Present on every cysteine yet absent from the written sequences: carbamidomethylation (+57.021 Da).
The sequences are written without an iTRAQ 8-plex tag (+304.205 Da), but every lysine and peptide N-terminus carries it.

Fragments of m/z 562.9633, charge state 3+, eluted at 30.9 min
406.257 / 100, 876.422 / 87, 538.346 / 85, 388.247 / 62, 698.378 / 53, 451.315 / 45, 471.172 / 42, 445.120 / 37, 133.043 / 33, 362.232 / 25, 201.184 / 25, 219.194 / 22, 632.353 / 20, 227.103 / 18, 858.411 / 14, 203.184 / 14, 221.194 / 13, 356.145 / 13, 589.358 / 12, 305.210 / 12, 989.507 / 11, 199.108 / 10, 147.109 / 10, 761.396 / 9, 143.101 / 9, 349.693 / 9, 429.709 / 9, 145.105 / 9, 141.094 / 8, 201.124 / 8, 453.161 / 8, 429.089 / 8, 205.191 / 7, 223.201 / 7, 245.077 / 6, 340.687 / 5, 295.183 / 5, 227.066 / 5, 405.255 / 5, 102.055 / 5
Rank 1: TPEEDLCSK (0.99)
Modified residues: only the fixed ones; Calculated monoisotopic mass: 1685.8756 Da; Mass error: -4.4 ppm; Matched intensity: 66%; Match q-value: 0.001; From protein: Large ribosomal subunit protein bL28m (Mrpl28, A0A8I6AFT9); Residues: 148-156; Measured neutral mass: 1685.868 Da; Order not fixed by the main ion series: P2-E3
Peak annotations:
102.055 Imm-E
133.043 Imm-C(cam)
199.108 internal PE-CO
227.066 internal ED-H2O
227.103 internal PE
245.077 internal ED
305.210 tag ion
340.687 y3-H2O^2
349.693 y3^2
356.145 internal PEE
406.257 b1
451.315 y1
471.172 internal PEED
538.346 y2
632.353 b3
698.378 y3
761.396 b4
858.411 b5-H2O
876.422 b5
989.507 b6

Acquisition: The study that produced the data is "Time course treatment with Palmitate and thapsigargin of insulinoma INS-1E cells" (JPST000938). The sample was prepared from Rattus rattus. Recorded for this sample: material: INS-1E insulinoma cells; strain: INS-1E. Digest: trypsin. The mass spectrometer used was LTQ Orbitrap Velos, with HCD as the fragmentation method.